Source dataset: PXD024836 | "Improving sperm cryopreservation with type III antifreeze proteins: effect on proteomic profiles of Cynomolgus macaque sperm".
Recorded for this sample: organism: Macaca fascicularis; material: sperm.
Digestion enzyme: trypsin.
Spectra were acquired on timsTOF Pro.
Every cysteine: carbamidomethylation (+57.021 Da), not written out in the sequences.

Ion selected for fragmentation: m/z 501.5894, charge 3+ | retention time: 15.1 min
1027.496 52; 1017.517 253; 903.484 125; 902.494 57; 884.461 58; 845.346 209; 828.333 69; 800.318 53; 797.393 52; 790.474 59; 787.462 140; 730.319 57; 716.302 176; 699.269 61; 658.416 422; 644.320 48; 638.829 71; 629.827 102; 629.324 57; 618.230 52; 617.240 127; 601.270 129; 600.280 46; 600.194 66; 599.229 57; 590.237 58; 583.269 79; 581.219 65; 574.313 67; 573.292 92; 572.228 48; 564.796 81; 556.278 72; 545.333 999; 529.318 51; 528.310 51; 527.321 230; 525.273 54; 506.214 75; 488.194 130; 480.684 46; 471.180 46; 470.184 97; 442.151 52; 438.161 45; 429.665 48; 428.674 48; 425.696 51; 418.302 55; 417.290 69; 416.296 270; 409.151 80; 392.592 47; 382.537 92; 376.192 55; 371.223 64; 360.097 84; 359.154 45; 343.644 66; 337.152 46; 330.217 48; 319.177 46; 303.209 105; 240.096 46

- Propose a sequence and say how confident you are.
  {"DLEKDDELELKR": 0.99}

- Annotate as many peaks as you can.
  303.209 [y(2)+], 416.296 [y(3)+], 545.333 [y(4)+], 658.416 [y(5)+], 787.462 [y(6)+], 902.494 [y(7)+], 1017.517 [y(8)+], 601.270 [b(5)+], 716.302 [b(6)+], 845.346 [b(7)+], 527.321 [y(4)-H2O+], 528.310 [y(4)-NH3+], 884.461 [y(7)-H2O+], 564.796 [y(9)-NH3++], 629.324 [y(10)-NH3++], 583.269 [b(5)-H2O+], 699.269 [b(6)-NH3+], 828.333 [b(7)-NH3+], 359.154 [internal KDD], 371.223 [internal LEK], 488.194 [internal EKDD]

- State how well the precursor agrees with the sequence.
  The error is -10.7 ppm relative to the theoretical m/z of 501.5947.

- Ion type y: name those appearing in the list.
  y2, y3, y4, y5, y6, y7 and y8.

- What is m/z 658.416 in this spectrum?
  m/z 658.416 is due to y(5)+, that is, the last 5 residues (LELKR), charge 1+.